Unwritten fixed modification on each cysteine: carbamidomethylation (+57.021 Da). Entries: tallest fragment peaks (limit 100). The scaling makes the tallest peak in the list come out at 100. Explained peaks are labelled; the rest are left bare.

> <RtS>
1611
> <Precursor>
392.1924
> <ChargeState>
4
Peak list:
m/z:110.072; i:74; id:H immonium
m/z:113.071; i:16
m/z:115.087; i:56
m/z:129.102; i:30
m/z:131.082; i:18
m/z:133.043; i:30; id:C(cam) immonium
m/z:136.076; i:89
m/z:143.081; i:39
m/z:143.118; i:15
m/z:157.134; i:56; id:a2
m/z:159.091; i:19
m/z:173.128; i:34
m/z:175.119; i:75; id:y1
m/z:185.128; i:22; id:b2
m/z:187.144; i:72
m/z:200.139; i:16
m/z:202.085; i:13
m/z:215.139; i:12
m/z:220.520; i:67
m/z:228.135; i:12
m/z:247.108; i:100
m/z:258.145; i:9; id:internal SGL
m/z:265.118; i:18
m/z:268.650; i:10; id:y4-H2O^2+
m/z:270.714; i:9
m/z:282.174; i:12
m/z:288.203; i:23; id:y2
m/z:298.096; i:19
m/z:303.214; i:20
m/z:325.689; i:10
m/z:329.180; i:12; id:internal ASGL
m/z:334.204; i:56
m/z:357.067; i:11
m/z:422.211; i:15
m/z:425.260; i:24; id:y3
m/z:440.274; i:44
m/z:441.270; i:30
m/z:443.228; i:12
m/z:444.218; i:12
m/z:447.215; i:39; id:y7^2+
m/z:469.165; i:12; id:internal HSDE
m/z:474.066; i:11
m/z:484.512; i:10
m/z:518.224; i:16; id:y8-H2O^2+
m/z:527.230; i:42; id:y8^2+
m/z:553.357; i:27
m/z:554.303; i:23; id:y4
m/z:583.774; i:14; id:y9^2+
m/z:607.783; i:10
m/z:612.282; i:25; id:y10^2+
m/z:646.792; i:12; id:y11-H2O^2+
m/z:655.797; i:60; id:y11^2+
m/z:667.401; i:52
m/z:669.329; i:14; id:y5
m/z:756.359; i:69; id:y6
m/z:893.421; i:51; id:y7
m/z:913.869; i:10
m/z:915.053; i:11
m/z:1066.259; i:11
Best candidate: LAASGLCHSDEHLR
Confidence: very high
Chemical formula: C64H104N22O22S
Precursor error: -0.7 ppm
Backbone bonds with an ion: 12 of 13

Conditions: Proteolysis: trypsin. Run on Q Exactive, fragmented with HCD.